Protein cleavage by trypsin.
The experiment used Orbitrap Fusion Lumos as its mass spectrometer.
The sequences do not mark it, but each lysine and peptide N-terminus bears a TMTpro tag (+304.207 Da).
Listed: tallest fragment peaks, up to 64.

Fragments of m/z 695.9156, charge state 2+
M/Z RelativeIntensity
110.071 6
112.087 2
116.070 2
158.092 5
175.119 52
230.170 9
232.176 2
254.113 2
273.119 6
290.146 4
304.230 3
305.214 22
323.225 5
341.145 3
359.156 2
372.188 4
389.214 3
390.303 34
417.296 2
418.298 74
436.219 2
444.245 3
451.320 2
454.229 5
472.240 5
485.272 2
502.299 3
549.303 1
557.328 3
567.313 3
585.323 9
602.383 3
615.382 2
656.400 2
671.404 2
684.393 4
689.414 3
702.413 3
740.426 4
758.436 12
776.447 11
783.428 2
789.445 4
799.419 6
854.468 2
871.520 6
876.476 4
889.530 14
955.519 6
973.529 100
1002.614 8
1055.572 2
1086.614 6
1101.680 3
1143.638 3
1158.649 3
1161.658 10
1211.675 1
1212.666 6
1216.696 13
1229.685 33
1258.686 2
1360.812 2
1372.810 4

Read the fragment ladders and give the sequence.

Precursor m/z 695.9156 at 2+ works out to 1389.817 Da neutral mass.

y ions read from the C-terminal end; the starting point is water plus a proton (19.018):
y1 175.119: +156.101 = R
y2 290.146: +115.027 = D
y3 389.214: +99.068 = V
y4 502.299: +113.085 = L/I
y5 615.382: +113.083 = L/I
y6 702.413: +87.031 = S
y7 789.445: +87.032 = S
y8 876.476: +87.031 = S
y9 973.529: +97.053 = P
Delta mass, final y ion to intact peptide (MH+): 417.29 = L/I with the terminal +304.21

b series from the N-terminal end, starting value H+ (1.007):
b1 418.298: +417.291 = L/I with the terminal +304.21
b3 602.383: +184.085 = a mass that would fit P + S
b4 689.414: +87.031 = S
b5 776.447: +87.033 = S
b6 889.530: +113.083 = L/I
b7 1002.614: +113.084 = L/I
b8 1101.680: +99.066 = V
Between the last b ion and the whole peptide (MH+ - H2O): 271.13 = a mass that would fit D + R

matched_peptide = LPSSSLLVDR; calculated_mass = 1389.815 Da. The mass differences alone cannot distinguish L from I.

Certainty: confident, 99%
Fragment assignments:
* 112.09 = R-NH3 immonium
* 158.09 = y1-NH3
* 175.12 = y1
* 273.12 = y2-NH3
* 290.15 = y2
* 305.21 = cleaved tag
* 359.16 = int(PSSS)
* 372.19 = y3-NH3
* 389.21 = y3
* 390.30 = a1
* 418.30 = b1
* 472.24 = int(PSSSL)
* 485.27 = y4-NH3
* 502.30 = y4
* 585.32 = int(PSSSLL)
* 602.38 = b3
* 615.38 = y5
* 671.40 = b4-H2O
* 689.41 = b4
* 702.41 = y6
* 758.44 = b5-H2O
* 776.45 = b5
* 789.45 = y7
* 871.52 = b6-H2O
* 876.48 = y8
* 889.53 = b6
* 955.52 = y9-H2O
* 973.53 = y9
* 1002.61 = b7
* 1101.68 = b8